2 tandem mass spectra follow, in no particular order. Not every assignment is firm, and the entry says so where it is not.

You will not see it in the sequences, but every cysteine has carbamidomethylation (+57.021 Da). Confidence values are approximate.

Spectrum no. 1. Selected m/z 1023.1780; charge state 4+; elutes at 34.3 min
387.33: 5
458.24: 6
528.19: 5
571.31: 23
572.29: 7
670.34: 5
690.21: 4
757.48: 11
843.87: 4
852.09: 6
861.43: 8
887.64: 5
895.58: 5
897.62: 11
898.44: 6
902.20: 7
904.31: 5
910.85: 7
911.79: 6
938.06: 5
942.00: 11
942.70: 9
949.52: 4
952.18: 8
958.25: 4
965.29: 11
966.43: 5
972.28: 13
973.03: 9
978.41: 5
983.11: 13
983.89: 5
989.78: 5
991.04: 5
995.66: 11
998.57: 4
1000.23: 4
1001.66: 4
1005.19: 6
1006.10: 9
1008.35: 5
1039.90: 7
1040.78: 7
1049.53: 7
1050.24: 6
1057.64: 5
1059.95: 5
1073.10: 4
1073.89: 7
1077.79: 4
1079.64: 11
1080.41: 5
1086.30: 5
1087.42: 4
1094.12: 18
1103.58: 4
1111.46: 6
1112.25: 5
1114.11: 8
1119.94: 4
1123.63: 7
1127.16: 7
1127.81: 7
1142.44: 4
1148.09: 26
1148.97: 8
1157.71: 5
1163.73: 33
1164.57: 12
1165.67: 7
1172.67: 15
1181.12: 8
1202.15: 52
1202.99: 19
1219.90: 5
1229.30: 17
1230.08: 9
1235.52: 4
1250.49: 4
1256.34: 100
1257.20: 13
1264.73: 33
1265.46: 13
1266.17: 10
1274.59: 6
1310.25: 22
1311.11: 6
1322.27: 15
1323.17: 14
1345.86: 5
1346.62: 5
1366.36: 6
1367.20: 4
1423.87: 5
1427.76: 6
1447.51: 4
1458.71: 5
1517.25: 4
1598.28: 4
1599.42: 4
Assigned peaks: -
Hits: none found

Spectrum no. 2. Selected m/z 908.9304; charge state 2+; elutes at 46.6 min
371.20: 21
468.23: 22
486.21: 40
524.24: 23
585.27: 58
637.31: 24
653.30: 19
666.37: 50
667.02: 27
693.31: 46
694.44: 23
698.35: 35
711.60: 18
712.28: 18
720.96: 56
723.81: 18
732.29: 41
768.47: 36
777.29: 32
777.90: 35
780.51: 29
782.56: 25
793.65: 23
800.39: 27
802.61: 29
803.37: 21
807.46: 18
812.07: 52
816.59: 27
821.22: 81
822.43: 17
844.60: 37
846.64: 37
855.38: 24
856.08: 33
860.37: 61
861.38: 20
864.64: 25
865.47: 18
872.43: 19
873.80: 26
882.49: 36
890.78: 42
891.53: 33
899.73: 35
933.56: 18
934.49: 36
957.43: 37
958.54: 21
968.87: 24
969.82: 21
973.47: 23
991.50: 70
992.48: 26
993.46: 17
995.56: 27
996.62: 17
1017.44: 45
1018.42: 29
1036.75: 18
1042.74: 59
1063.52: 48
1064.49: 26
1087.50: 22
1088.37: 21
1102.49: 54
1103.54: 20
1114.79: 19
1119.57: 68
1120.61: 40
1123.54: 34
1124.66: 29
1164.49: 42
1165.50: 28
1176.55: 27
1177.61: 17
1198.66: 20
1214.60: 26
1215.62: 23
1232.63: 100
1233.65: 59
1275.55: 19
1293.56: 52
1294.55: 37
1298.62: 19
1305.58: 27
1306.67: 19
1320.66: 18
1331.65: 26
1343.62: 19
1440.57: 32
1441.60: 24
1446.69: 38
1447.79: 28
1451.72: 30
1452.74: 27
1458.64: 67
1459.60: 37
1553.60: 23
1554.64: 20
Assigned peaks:
y5 524.24
y6 653.30
b6-H2O 712.28
b12(2+) 720.96
y7 800.39
y15(2+) 844.60
p-H2O(2+) 899.73
b9 1017.44
b9 13C 1018.42
y10 1087.50
b10 1164.49
b10 13C 1165.50
b11-H2O 1275.55
b11 1293.56
b11 13C 1294.55
b12 1440.57
b12 13C 1441.60
b13 1553.60
b13 13C 1554.64
Hits:
* ELTEEKESAFEFLSSA (98%)
Formula: C80H121N17O31 | Species: Homo sapiens

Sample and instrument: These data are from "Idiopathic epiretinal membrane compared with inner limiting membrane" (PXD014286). The sample originates from Homo sapiens. Sample conditions: material: epiretinal membrane; clinical group: idiopathic epiretinal membrane. Peptides were generated by digestion with trypsin. MS instrument: Orbitrap Fusion | fragmentation: CID. Fragment m/z values are accurate only to about 0.5.